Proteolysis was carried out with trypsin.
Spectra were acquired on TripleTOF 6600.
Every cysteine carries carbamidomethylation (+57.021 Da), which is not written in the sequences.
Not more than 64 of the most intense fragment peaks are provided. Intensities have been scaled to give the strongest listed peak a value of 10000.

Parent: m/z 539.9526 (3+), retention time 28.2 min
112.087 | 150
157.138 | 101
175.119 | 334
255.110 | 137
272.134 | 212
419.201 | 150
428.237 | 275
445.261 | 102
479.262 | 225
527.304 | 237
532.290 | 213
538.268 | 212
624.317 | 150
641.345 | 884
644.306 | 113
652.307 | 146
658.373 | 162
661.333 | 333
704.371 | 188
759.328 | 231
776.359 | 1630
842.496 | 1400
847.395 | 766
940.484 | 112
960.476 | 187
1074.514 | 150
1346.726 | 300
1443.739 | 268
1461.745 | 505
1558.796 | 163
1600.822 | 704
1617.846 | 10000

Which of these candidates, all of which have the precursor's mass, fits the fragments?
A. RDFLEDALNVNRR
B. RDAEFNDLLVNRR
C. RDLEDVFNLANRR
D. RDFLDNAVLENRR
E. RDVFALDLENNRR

Select A (RDFLEDALNVNRR). Matched b and y ions by option: 16 for A, 7 for B, 6 for C, 8 for D and 7 for E.

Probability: 99%
Interpreted peaks: 112.09 = imm R-NH3 | 175.12 = y1 | 255.11 = b2-NH3 | 272.13 = b2 | 419.20 = b3 | 428.24 = y3-NH3 | 445.26 = y3 | 479.26 = y8++ | 527.30 = y4-NH3 | 532.29 = b4 | 641.35 = y5-NH3 | 644.31 = b5-NH3 | 658.37 = y5 | 661.33 = b5 | 759.33 = b6-NH3 | 776.36 = b6 | 842.50 = y7 | 847.40 = b7 | 940.48 = y8-NH3 | 960.48 = b8 | 1074.51 = b9 | 1346.73 = y11 | 1443.74 = b12 | 1461.75 = y12 | 1617.85 = p